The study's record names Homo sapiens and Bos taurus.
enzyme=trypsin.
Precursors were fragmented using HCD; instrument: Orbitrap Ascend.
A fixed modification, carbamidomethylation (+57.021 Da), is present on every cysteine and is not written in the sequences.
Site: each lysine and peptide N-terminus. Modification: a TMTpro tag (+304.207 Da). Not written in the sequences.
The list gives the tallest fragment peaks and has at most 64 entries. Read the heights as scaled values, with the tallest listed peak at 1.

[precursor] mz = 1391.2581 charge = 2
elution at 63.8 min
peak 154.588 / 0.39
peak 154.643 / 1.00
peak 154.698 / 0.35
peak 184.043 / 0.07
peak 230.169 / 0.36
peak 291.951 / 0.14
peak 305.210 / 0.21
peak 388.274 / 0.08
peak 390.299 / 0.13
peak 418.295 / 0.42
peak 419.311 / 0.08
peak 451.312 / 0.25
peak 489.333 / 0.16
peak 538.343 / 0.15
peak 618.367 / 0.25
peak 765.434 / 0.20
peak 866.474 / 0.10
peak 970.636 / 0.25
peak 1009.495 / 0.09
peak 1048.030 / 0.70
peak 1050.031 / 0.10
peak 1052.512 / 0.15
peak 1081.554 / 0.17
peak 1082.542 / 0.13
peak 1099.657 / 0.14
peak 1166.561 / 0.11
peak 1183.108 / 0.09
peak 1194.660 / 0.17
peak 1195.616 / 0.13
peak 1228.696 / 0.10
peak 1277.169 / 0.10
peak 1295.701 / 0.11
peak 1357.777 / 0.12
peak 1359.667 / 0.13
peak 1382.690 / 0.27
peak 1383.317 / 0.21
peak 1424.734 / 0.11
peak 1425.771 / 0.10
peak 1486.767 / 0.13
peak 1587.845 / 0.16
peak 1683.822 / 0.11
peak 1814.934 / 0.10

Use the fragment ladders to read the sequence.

Precursor neutral mass is 2780.502 Da (m/z 1391.2581, charge state 2+).

Take water plus a proton (19.018) as the start and read the y series from the C-terminus:
y1 451.312: +432.294 = K(+304.21)
y2 538.343: +87.031 = S
y3 970.636: +432.293 = K(+304.21)
y? 1587.845: +617.209 = an unread stretch
Beyond the last y ion, up to the whole peptide (MH+): 1193.66 = an unread stretch

b series | from N-terminus | start H+ (1.007):
b1 418.295: +417.288 = L/I with the terminal +304.21
b2 489.333: +71.038 = A
b3 618.367: +129.034 = E
b4 765.434: +147.067 = F
b5 866.474: +101.040 = T
b? 1194.660: +328.186 = an unread stretch
b? 1295.701: +101.041 = T
b? 1424.734: +129.033 = E

Between the cleavages of b 1424.734 and y 970.636, by the precursor mass: 387.15 = an unread stretch

Partial sequence: LAEFT<328.186>TE<387.15>KSK. Read L as L or I.

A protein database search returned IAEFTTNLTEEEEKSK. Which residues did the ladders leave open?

TNL weighs 328.175, for the gap of 328.186.
EEE weighs 387.128, for the gap of 387.15.
Whole peptide: calculated 2780.527 Da, measured 2780.502.

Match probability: 0.99
Peak assignments: [(451.312, "y1+"), (538.343, "y2+"), (970.636, "y3+"), (1587.845, "y8+"), (418.295, "b1+"), (489.333, "b2+"), (618.367, "b3+"), (765.434, "b4+"), (866.474, "b5+"), (1194.660, "b8+"), (1295.701, "b9+"), (1424.734, "b10+"), (390.299, "a1+"), (305.210, "tag ion")]